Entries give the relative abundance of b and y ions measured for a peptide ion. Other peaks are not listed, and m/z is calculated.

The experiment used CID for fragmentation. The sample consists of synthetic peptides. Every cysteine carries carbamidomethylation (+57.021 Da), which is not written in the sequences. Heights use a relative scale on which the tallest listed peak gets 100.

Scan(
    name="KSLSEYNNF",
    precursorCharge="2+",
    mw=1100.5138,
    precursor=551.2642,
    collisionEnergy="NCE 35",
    mass_to_charge=[166.09,280.13,329.22,394.17,411.70,416.25,468.72,545.29,557.24,686.28,708.36,773.31,822.40,886.39,936.44],
    RelativeIntensity=[9,11,8,14,2,6,100,13,2,3,17,7,16,1,39],
    ann=["y1","y2","b3","y3","b7++","b4","b8++","b5","y4","y5","b6","y6","b7","y7","b8"]
)

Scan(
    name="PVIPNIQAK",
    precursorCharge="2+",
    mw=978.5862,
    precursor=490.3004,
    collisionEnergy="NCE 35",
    mass_to_charge=[197.13,310.21,335.70,392.24,459.29,670.39,783.47,833.49,882.54],
    RelativeIntensity=[41,29,2,7,1,100,46,3,4],
    ann=["b2","b3","y6++","y7++","y4","y6","y7","b8","y8"]
)

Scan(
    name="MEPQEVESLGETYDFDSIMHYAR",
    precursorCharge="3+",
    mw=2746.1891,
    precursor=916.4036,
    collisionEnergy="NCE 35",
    mass_to_charge=[714.31,824.36,843.36,852.87,952.93,1017.45,1066.98,1131.50,1195.53,1244.06],
    RelativeIntensity=[8,15,8,23,15,38,31,23,15,100],
    ann=["b6","y13++","b7","y14++","y16++","y17++","y18++","y19++","y20++","y21++"]
)

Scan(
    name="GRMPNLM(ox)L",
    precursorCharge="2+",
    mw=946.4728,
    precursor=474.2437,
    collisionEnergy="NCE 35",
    mass_to_charge=[214.13,278.64,279.14,335.18,345.17,392.22,408.70,442.22,445.73,506.26,556.27,603.32,669.35,734.36,816.39],
    RelativeIntensity=[3,3,61,7,7,43,100,65,32,6,21,6,45,6,12],
    ann=["b2","b5++","y2","b6++","b3","y3","b7++","b4","y7++","y4","b5","y5","b6","y6","b7"]
)

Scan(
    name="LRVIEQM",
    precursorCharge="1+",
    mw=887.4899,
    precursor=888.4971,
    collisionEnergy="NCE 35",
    mass_to_charge=[270.19,278.12,369.26,482.34,611.39,619.31,739.45,775.41],
    RelativeIntensity=[5,2,5,10,100,2,47,4],
    ann=["b2","y2","b3","b4","b5","y5","b6","y6"]
)

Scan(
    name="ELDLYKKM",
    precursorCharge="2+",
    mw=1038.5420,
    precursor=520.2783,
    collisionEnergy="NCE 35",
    mass_to_charge=[150.06,243.13,278.15,341.70,358.16,381.71,399.21,406.25,445.75,455.76,471.24,569.31,634.31,682.40,762.40,797.42,890.50,910.51],
    RelativeIntensity=[14,13,39,38,18,7,43,29,58,100,12,50,13,38,9,70,52,4],
    ann=["y1","b2","y2","y5++","b3","b6++","y6++","y3","b7++","y7++","b4","y4","b5","y5","b6","y6","b7","y7"]
)

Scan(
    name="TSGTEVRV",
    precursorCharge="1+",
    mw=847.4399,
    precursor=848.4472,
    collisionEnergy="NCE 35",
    mass_to_charge=[274.19,347.16,373.26,476.20,502.30,575.27,603.35,660.37,731.37,747.40],
    RelativeIntensity=[27,2,100,7,5,11,5,21,84,8],
    ann=["y2","b4","y3","b5","y4","b6","y5","y6","b7","y7"]
)

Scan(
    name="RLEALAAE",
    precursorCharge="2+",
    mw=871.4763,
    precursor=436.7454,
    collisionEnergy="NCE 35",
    mass_to_charge=[148.06,219.10,290.13,327.70,363.22,399.24,403.22,470.27,474.26,583.36,654.39,725.43],
    RelativeIntensity=[40,35,23,6,50,3,3,3,2,38,63,100],
    ann=["y1","y2","y3","b6++","b7++","b3","y4","b4","y5","b5","b6","b7"]
)

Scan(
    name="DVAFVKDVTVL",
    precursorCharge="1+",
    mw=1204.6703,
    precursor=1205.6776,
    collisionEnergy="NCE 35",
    mass_to_charge=[433.21,532.28,660.37,674.41,773.48,775.40,874.47,920.55,975.51,991.58,1074.58,1090.65],
    RelativeIntensity=[21,33,36,17,7,40,100,2,29,5,69,2],
    ann=["b4","b5","b6","y6","y7","b7","b8","y8","b9","y9","b10","y10"]
)

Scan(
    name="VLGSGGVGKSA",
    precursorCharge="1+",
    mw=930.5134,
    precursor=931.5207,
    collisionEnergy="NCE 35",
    mass_to_charge=[305.18,362.20,414.23,461.27,471.26,518.29,570.32,575.31,627.35,662.35,719.37,755.44,842.47],
    RelativeIntensity=[2,10,2,6,11,9,34,22,13,12,90,83,100],
    ann=["y3","y4","b5","y5","b6","y6","b7","y7","b8","y8","y9","b9","b10"]
)

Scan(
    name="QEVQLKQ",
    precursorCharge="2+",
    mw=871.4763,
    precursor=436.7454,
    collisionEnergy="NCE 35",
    mass_to_charge=[147.08,258.11,275.17,308.19,357.18,388.26,516.31,598.32,615.38,726.41],
    RelativeIntensity=[33,22,100,22,33,78,56,11,33,33],
    ann=["y1","b2","y2","y5++","b3","y3","y4","b5","y5","b6"]
)

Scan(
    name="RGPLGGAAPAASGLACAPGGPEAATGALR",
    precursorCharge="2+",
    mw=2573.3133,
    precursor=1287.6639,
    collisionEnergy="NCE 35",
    mass_to_charge=[416.26,424.27,481.29,517.31,538.31,588.35,609.35,624.35,659.38,664.32,680.38,739.88,777.44,784.90,788.43,848.47,885.48,919.51,942.50,947.98,958.48,983.49,993.99,999.52,1006.54,1019.01,1029.51,1047.52,1063.56,1076.03,1080.04,1096.57,1108.55,1132.58,1144.07,1167.61,1176.65,1181.10,1200.61,1209.61,1247.69,1327.64,1398.68,1407.72,1478.75,1511.76,1568.78,1575.81,1632.83,1655.82,1689.85,1726.85,1786.90,1797.89,1894.94,1915.94,1965.98,1986.98],
    RelativeIntensity=[4,2,5,6,4,7,10,2,81,4,21,1,2,2,3,10,18,13,20,2,1,3,3,12,14,6,2,2,13,2,29,96,3,9,3,29,18,5,8,11,47,17,22,28,100,10,22,5,20,19,29,16,5,6,56,60,14,8],
    ann=["y4","b4","b5","y5","b6","y6","b7","b15++","y7","y14++","b8","b17++","b9","y17++","y8","b10","y9","b11","y10","y21++","b22++","y22++","b23++","y11","b12","y23++","b24++","y24++","b13","y25++","b25++","y12","b26++","y26++","b27++","y13","b14","y27++","b28++","y28++","b15","y14","y15","b16","b17","y16","y17","b18","b19","y18","b20","y19","b21","y20","y21","b22","y22","b23"]
)